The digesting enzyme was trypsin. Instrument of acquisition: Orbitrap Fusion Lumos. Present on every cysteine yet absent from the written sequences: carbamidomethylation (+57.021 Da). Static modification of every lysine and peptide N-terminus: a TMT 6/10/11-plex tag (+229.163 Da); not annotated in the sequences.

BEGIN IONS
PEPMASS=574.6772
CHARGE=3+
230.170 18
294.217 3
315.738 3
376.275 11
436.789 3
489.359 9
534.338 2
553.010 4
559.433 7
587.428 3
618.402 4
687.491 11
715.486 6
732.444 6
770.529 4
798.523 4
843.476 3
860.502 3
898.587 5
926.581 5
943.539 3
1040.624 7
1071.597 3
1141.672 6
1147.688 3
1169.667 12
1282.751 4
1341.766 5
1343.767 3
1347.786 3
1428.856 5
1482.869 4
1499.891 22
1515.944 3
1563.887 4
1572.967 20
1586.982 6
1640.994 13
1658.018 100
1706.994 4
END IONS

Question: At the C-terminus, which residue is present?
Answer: K, lysine.

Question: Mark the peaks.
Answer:
intact tag: 230.170
b6-CH4SO: 1169.667
y1: 376.275
a2: 687.491
y2: 489.359
b5-CH4SO: 1040.624
a1: 559.433
b2: 715.486
y4: 732.444
b4-CH4SO: 926.581
y3: 618.402
b3-CH4SO: 798.523
b7-CH4SO: 1282.751
y6-CH4SO: 943.539
b1^2: 294.217
b1: 587.428
y7-CH4SO: 1071.597
y5: 860.502
y5-NH3: 843.476

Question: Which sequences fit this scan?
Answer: KQM(ox)QNELK (99%)

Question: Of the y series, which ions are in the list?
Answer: y1, y2, y3, y4 and y5.

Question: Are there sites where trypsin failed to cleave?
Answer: Yes, 1: after K1.

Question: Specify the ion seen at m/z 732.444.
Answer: The signal at m/z 732.444 corresponds to y4, namely the last 4 residues (NELK), charge 1+.

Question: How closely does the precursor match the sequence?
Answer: Error -1.0 ppm vs. calculated m/z 574.6778.